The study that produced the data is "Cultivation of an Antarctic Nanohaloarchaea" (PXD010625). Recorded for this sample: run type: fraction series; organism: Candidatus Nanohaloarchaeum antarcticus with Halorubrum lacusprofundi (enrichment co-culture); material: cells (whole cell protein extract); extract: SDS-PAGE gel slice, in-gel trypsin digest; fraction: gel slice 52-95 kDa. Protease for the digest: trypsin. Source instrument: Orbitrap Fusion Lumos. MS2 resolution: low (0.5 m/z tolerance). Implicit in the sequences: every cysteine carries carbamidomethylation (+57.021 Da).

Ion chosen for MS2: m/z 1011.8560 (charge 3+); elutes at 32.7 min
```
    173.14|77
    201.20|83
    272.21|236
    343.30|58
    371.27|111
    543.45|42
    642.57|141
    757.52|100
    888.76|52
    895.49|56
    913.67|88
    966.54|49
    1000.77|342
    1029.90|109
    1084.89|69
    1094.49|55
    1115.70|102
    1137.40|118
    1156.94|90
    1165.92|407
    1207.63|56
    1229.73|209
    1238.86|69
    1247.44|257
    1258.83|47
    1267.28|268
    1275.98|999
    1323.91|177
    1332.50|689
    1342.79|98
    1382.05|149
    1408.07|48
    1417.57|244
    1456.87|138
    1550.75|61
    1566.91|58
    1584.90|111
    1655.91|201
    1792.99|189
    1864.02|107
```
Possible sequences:
- TVAVLGYGSQGHAHAQNLNDSGVDVVVGLR | confident, 99%
Error: +1.1 ppm
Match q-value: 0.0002
Marked peaks: 201.20 b_2; 272.21 b_3; 343.30 a_4; 371.27 b_4; 543.45 y_5; 642.57 y_6; 757.52 y_7; 895.49 y_9-H2O; 913.67 y_9; 1000.77 y_10; 1029.90 y_20++; 1115.70 y_11; 1137.40 y_22++; 1156.94 y_23-H2O++ or y_23-NH3++; 1165.92 y_23++; 1229.73 y_12; 1247.44 y_24++; 1275.98 y_25++; 1332.50 y_26++; 1342.79 y_13; 1382.05 y_27++; 1417.57 y_28++; 1456.87 y_14; 1566.91 y_15-H2O; 1584.90 y_15; 1655.91 y_16; 1792.99 y_17; 1864.02 y_18